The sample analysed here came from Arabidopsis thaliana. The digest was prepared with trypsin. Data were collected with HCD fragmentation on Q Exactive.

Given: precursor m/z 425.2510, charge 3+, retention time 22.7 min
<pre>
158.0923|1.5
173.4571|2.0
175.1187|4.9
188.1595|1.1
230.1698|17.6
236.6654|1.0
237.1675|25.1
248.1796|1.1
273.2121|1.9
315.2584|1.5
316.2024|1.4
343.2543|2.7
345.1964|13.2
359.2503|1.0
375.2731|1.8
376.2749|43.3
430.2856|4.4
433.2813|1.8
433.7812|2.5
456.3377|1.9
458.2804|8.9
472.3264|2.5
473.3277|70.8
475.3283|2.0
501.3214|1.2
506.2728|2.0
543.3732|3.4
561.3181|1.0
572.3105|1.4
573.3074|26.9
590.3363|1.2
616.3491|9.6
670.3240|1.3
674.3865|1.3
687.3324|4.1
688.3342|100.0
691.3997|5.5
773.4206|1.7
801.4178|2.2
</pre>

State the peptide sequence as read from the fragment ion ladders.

Precursor m/z = 425.2510, charge = 3+, neutral mass = 1272.731 Da.

b series, N-terminal residue first, counted from a proton (1.007):
b1 345.1964: +344.1891 = D with the terminal +229.16
b2 458.2804: +113.0840 = L/I
b3 573.3074: +115.0270 = D
b4 688.3342: +115.0268 = D
b5 801.4178: +113.0836 = L/I
Difference between MH+ less water and the last b ion: 454.31 = a gap (could be K(+229.16) + P, in either order)

That gives (tmt)-DLDDL[454.31]; these steps do not settle the rest. Read L as L or I.

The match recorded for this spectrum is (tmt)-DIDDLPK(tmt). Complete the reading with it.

The gap of 454.31 is PK(tmt), calculated 454.311.
Total: 1272.733 Da calculated, 1272.731 Da from the precursor.

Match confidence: secure
Fragment assignments: 230.1698: cleaved tag, 237.1675: y_2^2+, 345.1964: b_1, 359.2503: y_1-NH3, 376.2749: y_1, 430.2856: a_2, 458.2804: b_2, 473.3277: y_2, 573.3074: b_3, 670.3240: b_4-H2O, 688.3342: b_4, 773.4206: a_5, 801.4178: b_5